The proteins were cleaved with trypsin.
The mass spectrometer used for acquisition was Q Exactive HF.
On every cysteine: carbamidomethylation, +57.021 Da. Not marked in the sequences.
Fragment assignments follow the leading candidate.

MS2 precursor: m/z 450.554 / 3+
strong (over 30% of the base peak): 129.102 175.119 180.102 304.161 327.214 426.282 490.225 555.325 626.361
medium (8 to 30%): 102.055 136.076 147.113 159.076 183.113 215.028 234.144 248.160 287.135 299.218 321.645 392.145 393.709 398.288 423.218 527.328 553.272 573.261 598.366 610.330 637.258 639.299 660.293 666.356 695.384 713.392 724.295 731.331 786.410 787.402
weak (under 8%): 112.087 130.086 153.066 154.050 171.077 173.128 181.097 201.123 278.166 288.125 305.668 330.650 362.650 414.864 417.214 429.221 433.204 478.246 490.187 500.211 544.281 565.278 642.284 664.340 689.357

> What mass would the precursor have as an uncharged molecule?
Neutral mass = 3 × (m/z − 1.00728) = 1348.640 Da.

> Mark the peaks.
| m/z | ion |
|---|---|
| 175.12 | y1 |
| 304.16 | y2 |
| 433.20 | y3 |
| 490.23 | y4 |
| 637.26 | y5 |
| 724.30 | y6 |
| 362.65 | y6^2 |
| 327.21 | b3 |
| 426.28 | b4 |
| 555.33 | b5 |
| 278.17 | b5^2 |
| 626.36 | b6 |
| 713.39 | b7 |
| 287.14 | y2-NH3 |
| 573.26 | y5-CH4SO |
| 660.29 | y6-CH4SO |
| 330.65 | y6-CH4SO^2 |
| 731.33 | y7-CH4SO |
| 695.38 | b7-H2O |
| 299.22 | a3 |
| 398.29 | a4 |
| 527.33 | a5 |
| 598.37 | a6 |
| 429.22 | precursor-CH4SO^3 |
| 159.08 | int AS |
| 102.06 | imm. E |
| 112.09 | imm. R-NH3 |

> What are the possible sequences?
RAVVEASM[Oxidation]GEER
P(correct): 0.99

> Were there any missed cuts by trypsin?
1 left uncut: after R1.